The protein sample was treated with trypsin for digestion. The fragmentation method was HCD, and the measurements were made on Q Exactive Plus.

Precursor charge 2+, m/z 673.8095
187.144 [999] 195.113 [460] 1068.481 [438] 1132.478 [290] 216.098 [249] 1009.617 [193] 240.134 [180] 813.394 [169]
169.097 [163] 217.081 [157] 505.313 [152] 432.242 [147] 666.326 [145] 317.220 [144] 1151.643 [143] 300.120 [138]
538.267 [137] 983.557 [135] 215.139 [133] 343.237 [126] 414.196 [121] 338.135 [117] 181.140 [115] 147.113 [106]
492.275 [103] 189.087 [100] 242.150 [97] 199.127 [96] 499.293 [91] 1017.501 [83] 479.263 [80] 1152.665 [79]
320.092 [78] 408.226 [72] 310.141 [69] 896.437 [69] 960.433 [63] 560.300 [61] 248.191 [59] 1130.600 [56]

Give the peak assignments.
y1 at 181.140 | y4 at 538.267 | y5 at 666.326 | y6 at 813.394 | y7 at 960.433 | y9 at 1132.478 | b2 at 215.139 | y7-CH4SO at 896.437 | y9-CH4SO at 1068.481 | a2 at 187.144 | GDM(ox) internal at 320.092

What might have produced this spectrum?
TIGDM(ox)FQNQDR(+6), firm

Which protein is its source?
Peptidyl-prolyl cis-trans isomerase FKBP10 (FKBP10, Q96AY3), residues 546 to 556.